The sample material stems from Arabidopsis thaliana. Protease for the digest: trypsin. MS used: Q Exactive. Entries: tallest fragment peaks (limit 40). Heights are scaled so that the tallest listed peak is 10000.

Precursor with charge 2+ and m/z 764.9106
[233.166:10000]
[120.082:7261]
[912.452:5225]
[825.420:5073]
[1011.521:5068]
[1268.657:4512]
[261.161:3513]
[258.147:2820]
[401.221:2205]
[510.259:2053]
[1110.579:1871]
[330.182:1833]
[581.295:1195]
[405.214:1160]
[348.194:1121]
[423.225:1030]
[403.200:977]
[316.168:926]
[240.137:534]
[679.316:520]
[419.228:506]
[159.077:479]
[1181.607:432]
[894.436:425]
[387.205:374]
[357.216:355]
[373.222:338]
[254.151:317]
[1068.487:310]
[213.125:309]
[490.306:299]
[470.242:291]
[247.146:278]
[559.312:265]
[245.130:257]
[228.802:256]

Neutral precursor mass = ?
1527.807 Da, which is the difference m/z − 1.00728 multiplied by 2.

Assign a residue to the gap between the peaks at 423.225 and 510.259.
Delta = 87.034; match: serine (S) (residue mass 87.032).

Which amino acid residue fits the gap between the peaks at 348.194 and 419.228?
It works out to 71.034, which fits alanine (A) (residue mass 71.037).

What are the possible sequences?
FISAVVSPFASFEK (very high, 99%)

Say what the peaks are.
233.166 a2; 120.082 F immonium; 912.452 y8; 825.420 y7; 1011.521 y9; 1268.657 y12; 261.161 b2; 258.147 y2-H2O; 401.221 b4-H2O; 510.259 y4; 1110.579 y10; 330.182 b3-H2O; 581.295 y5; 405.214 y3-H2O; 348.194 b3; 423.225 y3; 403.200 int. SPFA; 316.168 int. PFA; 679.316 int. PFASFE; 419.228 b4; 159.077 int. SA; 894.436 y8-H2O; 357.216 int. SAVV; 245.130 int. PF

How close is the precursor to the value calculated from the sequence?
The error is +6.1 ppm, given a calculated m/z of 764.9059.

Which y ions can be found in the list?
y3, y4, y5, y7, y8, y9, y10 and y12.

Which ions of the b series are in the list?
b2, b3 and b4.

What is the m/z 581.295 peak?
The peak at m/z 581.295 belongs to y5, i.e. the last 5 residues (ASFEK), charge 1+.